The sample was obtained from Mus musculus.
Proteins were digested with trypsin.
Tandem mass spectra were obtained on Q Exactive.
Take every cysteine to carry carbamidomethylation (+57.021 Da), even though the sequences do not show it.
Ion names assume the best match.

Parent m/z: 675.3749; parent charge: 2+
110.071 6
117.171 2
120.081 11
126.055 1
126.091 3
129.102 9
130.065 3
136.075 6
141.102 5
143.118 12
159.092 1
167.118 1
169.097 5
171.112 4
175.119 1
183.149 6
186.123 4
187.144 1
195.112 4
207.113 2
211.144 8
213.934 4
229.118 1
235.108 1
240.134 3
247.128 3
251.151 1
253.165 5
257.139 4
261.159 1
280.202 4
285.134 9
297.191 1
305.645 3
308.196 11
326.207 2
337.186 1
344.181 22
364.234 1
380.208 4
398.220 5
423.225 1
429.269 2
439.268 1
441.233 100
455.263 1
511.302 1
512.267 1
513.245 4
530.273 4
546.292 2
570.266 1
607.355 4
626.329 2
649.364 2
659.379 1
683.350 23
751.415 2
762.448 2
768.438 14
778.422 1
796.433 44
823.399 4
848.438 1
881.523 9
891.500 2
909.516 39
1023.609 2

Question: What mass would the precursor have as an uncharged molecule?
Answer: 1348.735 Da, calculated as (m/z − 1.00728) × 2.

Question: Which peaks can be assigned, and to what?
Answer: 441.233 (y4), 796.433 (b6), 909.516 (b7), 683.350 (b5), 344.181 (y3), 768.438 (a6), 143.118 (immonium K(ac)), 308.196 (int LPP), 120.081 (immonium F), 881.523 (a7), 285.134 (b2), 211.144 (int LP), 110.071 (immonium H), 183.149 (int LP-28), 398.220 (b3), 380.208 (b3-18), 257.139 (a2), 513.245 (b4), 195.112 (int PP), 126.091 (immonium K(ac)-17), 247.128 (y2), 546.292 (int FIDK[Acetyl]), 891.500 (b7-18), 423.225 (y4-18), 778.422 (b6-18), 167.118 (int PP-28), 455.263 (b7^2), 261.159 (int FI), 229.118 (y2-18)

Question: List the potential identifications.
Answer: HFIDK[Acetyl]LLPPID - 0.99

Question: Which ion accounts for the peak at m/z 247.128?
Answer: m/z: 247.128 | Ion: y2 | Description: the last 2 residues (ID), charge 1+

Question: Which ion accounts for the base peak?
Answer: The ion at m/z 441.233 is y4, corresponding to the last 4 residues (PPID), charge 1+.